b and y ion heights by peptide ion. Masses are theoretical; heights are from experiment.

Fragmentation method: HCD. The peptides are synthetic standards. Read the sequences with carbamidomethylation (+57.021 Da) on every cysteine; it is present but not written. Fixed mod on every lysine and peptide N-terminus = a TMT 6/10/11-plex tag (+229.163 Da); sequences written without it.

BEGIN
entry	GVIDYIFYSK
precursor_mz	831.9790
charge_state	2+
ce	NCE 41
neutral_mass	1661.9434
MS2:
m/z = 287.192 intensity = 32 id = b1+
m/z = 376.276 intensity = 17 id = y1+
m/z = 386.260 intensity = 41 id = b2+
m/z = 463.308 intensity = 23 id = y2+
m/z = 499.344 intensity = 14 id = b3+
m/z = 614.371 intensity = 100 id = b4+
m/z = 626.371 intensity = 18 id = y3+
m/z = 773.440 intensity = 21 id = y4+
m/z = 777.434 intensity = 38 id = b5+
m/z = 886.524 intensity = 6 id = y5+
m/z = 890.518 intensity = 21 id = b6+
m/z = 1037.587 intensity = 9 id = b7+
m/z = 1049.587 intensity = 7 id = y6+
m/z = 1164.614 intensity = 4 id = y7+
m/z = 1200.650 intensity = 2 id = b8+
m/z = 1277.698 intensity = 2 id = y8+
END

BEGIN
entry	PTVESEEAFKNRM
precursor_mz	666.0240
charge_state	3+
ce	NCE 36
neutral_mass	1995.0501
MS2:
m/z = 150.058 intensity = 9 id = y1+
m/z = 306.159 intensity = 12 id = y2+
m/z = 420.202 intensity = 15 id = y3+
m/z = 428.271 intensity = 30 id = b2+
m/z = 462.768 intensity = 9 id = y5++
m/z = 498.287 intensity = 100 id = y6++
m/z = 527.339 intensity = 45 id = b3+
m/z = 562.808 intensity = 45 id = y7++
m/z = 656.382 intensity = 73 id = b4+
m/z = 670.845 intensity = 33 id = y9++
m/z = 735.366 intensity = 12 id = y10++
m/z = 743.414 intensity = 27 id = b5+
m/z = 784.901 intensity = 15 id = y11++
m/z = 788.935 intensity = 18 id = b10++
m/z = 835.424 intensity = 9 id = y12++
m/z = 845.956 intensity = 21 id = b11++
m/z = 872.456 intensity = 48 id = b6+
m/z = 924.529 intensity = 9 id = y5+
m/z = 995.566 intensity = 12 id = y6+
m/z = 1001.499 intensity = 30 id = b7+
m/z = 1072.536 intensity = 15 id = b8+
END

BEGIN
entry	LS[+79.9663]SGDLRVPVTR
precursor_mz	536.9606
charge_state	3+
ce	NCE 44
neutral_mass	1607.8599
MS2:
m/z = 175.119 intensity = 38 id = y1+
m/z = 236.648 intensity = 5 id = y4++
m/z = 276.167 intensity = 4 id = y2+
m/z = 286.182 intensity = 1 id = y5++
m/z = 343.254 intensity = 14 id = b1+
m/z = 364.232 intensity = 4 id = y6++
m/z = 375.235 intensity = 3 id = y3+
m/z = 420.774 intensity = 100 id = y7++
m/z = 472.288 intensity = 44 id = y4+
m/z = 550.315 intensity = 3 id = y10++
m/z = 571.356 intensity = 21 id = y5+
m/z = 769.333 intensity = 2 id = b5+
END

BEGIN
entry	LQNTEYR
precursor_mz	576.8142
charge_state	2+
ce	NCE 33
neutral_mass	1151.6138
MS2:
m/z = 175.119 intensity = 29 id = y1+
m/z = 338.182 intensity = 100 id = y2+
m/z = 343.254 intensity = 16 id = b1+
m/z = 471.313 intensity = 10 id = b2+
m/z = 585.356 intensity = 8 id = b3+
m/z = 682.315 intensity = 3 id = y5+
m/z = 686.403 intensity = 13 id = b4+
m/z = 810.374 intensity = 14 id = y6+
m/z = 815.446 intensity = 72 id = b5+
m/z = 978.509 intensity = 10 id = b6+
END

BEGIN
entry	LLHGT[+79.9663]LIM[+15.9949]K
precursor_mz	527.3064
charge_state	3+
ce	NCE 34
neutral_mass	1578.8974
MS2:
m/z = 262.159 intensity = 5 id = y2++
m/z = 297.202 intensity = 29 id = b3++
m/z = 318.701 intensity = 11 id = y3++
m/z = 325.713 intensity = 30 id = b4++
m/z = 343.254 intensity = 11 id = b1+
m/z = 376.276 intensity = 47 id = y1+
m/z = 416.220 intensity = 40 id = b5++
m/z = 456.338 intensity = 36 id = b2+
m/z = 472.762 intensity = 8 id = b6++
m/z = 523.311 intensity = 100 id = y2+
m/z = 529.304 intensity = 5 id = b7++
m/z = 593.397 intensity = 30 id = b3+
m/z = 636.395 intensity = 39 id = y3+
m/z = 650.419 intensity = 8 id = b4+
m/z = 749.479 intensity = 8 id = y4+
END

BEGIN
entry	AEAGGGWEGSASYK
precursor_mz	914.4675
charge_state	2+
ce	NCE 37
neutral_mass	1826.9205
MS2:
m/z = 301.207 intensity = 57 id = b1+
m/z = 376.276 intensity = 72 id = y1+
m/z = 430.250 intensity = 100 id = b2+
m/z = 501.287 intensity = 44 id = b3+
m/z = 539.339 intensity = 44 id = y2+
m/z = 558.308 intensity = 30 id = b4+
m/z = 615.330 intensity = 28 id = b5+
m/z = 626.371 intensity = 50 id = y3+
m/z = 672.351 intensity = 48 id = b6+
m/z = 697.408 intensity = 29 id = y4+
m/z = 784.440 intensity = 17 id = y5+
m/z = 841.462 intensity = 58 id = y6+
m/z = 858.431 intensity = 31 id = b7+
m/z = 970.504 intensity = 25 id = y7+
m/z = 987.473 intensity = 40 id = b8+
m/z = 1044.495 intensity = 18 id = b9+
m/z = 1131.527 intensity = 22 id = b10+
m/z = 1156.584 intensity = 12 id = y8+
m/z = 1202.564 intensity = 15 id = b11+
m/z = 1213.605 intensity = 10 id = y9+
m/z = 1270.627 intensity = 10 id = y10+
m/z = 1289.596 intensity = 14 id = b12+
m/z = 1327.648 intensity = 20 id = y11+
m/z = 1398.685 intensity = 15 id = y12+
m/z = 1452.659 intensity = 6 id = b13+
m/z = 1527.728 intensity = 9 id = y13+
END

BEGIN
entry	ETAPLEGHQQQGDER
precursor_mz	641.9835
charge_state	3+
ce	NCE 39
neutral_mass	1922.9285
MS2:
m/z = 175.119 intensity = 100 id = y1+
m/z = 304.162 intensity = 63 id = y2+
m/z = 359.213 intensity = 7 id = b1+
m/z = 460.260 intensity = 9 id = b2+
m/z = 476.210 intensity = 8 id = y4+
m/z = 531.298 intensity = 46 id = b3+
m/z = 532.782 intensity = 7 id = b8++
m/z = 596.812 intensity = 10 id = b9++
m/z = 604.269 intensity = 6 id = y5+
m/z = 628.350 intensity = 7 id = b4+
m/z = 660.841 intensity = 7 id = b10++
m/z = 724.870 intensity = 4 id = b11++
m/z = 732.327 intensity = 19 id = y6+
m/z = 741.434 intensity = 16 id = b5+
m/z = 810.894 intensity = 8 id = b13++
m/z = 860.386 intensity = 17 id = y7+
m/z = 870.477 intensity = 15 id = b6+
m/z = 927.498 intensity = 29 id = b7+
m/z = 997.445 intensity = 5 id = y8+
m/z = 1054.466 intensity = 7 id = y9+
m/z = 1183.509 intensity = 5 id = y10+
END

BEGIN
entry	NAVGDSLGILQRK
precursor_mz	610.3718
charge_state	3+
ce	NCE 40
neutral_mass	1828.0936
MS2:
m/z = 330.721 intensity = 3 id = y3++
m/z = 344.213 intensity = 41 id = b1+
m/z = 376.276 intensity = 86 id = y1+
m/z = 387.263 intensity = 19 id = y4++
m/z = 415.250 intensity = 45 id = b2+
m/z = 472.316 intensity = 6 id = y6++
m/z = 514.319 intensity = 31 id = b3+
m/z = 528.858 intensity = 5 id = y7++
m/z = 571.340 intensity = 10 id = b4+
m/z = 572.374 intensity = 100 id = y8++
m/z = 629.888 intensity = 5 id = y9++
m/z = 658.398 intensity = 20 id = y10++
m/z = 660.435 intensity = 5 id = y3+
m/z = 686.367 intensity = 73 id = b5+
m/z = 707.933 intensity = 21 id = y11++
m/z = 727.420 intensity = 5 id = b12++
m/z = 743.451 intensity = 29 id = y12++
m/z = 773.399 intensity = 46 id = b6+
m/z = 886.483 intensity = 10 id = b7+
m/z = 943.505 intensity = 50 id = b8+
m/z = 1056.589 intensity = 14 id = b9+
m/z = 1143.741 intensity = 12 id = y8+
m/z = 1258.768 intensity = 11 id = y9+
m/z = 1315.790 intensity = 28 id = y10+
m/z = 1414.858 intensity = 4 id = y11+
END

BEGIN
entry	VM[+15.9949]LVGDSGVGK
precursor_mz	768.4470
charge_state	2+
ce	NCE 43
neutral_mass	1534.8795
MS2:
m/z = 329.239 intensity = 100 id = b1+
m/z = 376.276 intensity = 31 id = y1+
m/z = 433.297 intensity = 71 id = y2+
m/z = 476.274 intensity = 27 id = b2+
m/z = 532.366 intensity = 14 id = y3+
m/z = 589.387 intensity = 29 id = y4+
m/z = 676.419 intensity = 59 id = y5+
m/z = 688.427 intensity = 3 id = b4+
m/z = 745.448 intensity = 2 id = b5+
m/z = 791.446 intensity = 9 id = y6+
m/z = 848.468 intensity = 31 id = y7+
m/z = 860.475 intensity = 2 id = b6+
m/z = 947.536 intensity = 13 id = y8+
m/z = 1004.528 intensity = 1 id = b8+
m/z = 1060.620 intensity = 6 id = y9+
END